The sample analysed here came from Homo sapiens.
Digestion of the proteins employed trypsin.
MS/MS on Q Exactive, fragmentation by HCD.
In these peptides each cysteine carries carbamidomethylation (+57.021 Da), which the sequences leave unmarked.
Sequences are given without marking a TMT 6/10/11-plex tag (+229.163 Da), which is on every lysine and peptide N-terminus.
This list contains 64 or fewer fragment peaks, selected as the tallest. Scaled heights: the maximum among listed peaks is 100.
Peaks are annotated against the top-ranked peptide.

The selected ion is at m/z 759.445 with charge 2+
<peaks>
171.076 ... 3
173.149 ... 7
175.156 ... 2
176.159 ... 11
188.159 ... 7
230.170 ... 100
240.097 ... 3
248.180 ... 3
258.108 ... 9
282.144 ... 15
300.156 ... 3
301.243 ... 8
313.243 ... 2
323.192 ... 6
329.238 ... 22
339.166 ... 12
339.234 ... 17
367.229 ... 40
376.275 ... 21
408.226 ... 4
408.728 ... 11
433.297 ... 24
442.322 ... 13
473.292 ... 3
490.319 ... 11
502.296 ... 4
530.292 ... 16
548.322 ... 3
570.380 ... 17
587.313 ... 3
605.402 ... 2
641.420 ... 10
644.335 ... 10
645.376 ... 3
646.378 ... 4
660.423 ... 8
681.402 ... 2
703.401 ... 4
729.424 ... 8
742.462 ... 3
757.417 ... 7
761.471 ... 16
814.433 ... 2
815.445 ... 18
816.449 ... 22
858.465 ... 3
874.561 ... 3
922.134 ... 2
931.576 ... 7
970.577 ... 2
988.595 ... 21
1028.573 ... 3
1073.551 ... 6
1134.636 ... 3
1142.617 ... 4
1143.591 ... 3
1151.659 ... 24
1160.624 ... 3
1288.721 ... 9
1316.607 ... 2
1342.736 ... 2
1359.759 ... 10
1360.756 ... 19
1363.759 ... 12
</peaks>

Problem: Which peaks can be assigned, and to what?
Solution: y(1) = 376.275 | y(2) = 490.319 | y(4) = 660.423 | y(5) = 761.471 | y(6) = 874.561 | y(7) = 931.576 | y(8) = 988.595 | y(9) = 1151.659 | b(1) = 367.229 | b(2) = 530.292 | b(3) = 587.313 | b(4) = 644.335 | b(5) = 757.417 | b(6) = 858.465 | b(8) = 1028.573 | b(9) = 1142.617 | y(2)-NH3 = 473.292 | y(9)-NH3 = 1134.636 | a(1) = 339.234 | a(2) = 502.296 | a(5) = 729.424 | whole tag = 230.170

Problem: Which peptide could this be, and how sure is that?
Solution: HYGGLTGLNK
Confidence: secure